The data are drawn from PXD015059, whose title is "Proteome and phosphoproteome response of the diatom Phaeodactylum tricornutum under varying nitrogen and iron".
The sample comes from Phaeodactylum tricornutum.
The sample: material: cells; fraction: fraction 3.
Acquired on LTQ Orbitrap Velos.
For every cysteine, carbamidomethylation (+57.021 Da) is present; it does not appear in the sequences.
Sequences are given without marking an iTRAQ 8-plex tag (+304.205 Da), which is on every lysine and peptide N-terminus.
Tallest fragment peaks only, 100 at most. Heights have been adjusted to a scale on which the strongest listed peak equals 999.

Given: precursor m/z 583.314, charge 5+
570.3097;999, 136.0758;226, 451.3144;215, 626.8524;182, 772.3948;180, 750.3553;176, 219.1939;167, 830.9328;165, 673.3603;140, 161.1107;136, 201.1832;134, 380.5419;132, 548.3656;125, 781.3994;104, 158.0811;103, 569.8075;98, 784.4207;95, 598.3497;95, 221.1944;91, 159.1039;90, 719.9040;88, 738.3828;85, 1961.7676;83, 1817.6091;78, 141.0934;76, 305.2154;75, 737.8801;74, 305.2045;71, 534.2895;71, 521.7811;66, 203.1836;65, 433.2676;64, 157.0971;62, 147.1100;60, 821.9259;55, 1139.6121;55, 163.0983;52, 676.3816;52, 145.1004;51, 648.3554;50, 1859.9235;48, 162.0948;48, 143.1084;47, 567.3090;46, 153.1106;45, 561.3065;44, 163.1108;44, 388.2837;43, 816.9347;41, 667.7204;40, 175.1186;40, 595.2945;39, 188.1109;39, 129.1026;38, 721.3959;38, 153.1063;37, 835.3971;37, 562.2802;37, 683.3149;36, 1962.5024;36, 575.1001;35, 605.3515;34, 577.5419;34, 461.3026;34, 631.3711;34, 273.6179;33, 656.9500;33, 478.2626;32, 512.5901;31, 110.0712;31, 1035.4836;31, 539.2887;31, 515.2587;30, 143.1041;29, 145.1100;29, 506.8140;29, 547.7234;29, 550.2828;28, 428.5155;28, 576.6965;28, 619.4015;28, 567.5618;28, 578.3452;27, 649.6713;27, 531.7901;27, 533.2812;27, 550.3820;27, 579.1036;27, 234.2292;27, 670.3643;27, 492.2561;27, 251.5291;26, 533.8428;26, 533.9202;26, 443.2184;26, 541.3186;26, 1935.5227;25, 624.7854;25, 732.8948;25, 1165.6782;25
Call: QSDDYKESVLPSSCTKR
Probability: 0.99
Competing matches: none close
Calculated monoisotopic mass: 2911.5477 Da; Cleavages seen: 10 of 16; Observed mass: 2911.534 Da
Marked peaks: 570.3097 is y7 2+, 136.0758 is Y immonium, 626.8524 is y8 2+, 772.3948 is b8-H2O 2+, 750.3553 is b4, 830.9328 is b9 2+, 673.3603 is b6 2+, 380.5419 is y7 3+, 781.3994 is b8 2+, 784.4207 is y11 2+, 719.9040 is y10 2+, 738.3828 is b7 2+ isotope, 305.2154 is tag ion, 737.8801 is b7 2+, 521.7811 is y6 2+, 433.2676 is b1, 821.9259 is b9-H2O 2+, 1139.6121 is y7, 676.3816 is y9 2+, 561.3065 is y7-H2O 2+, 175.1186 is y1, 478.2626 is y5 2+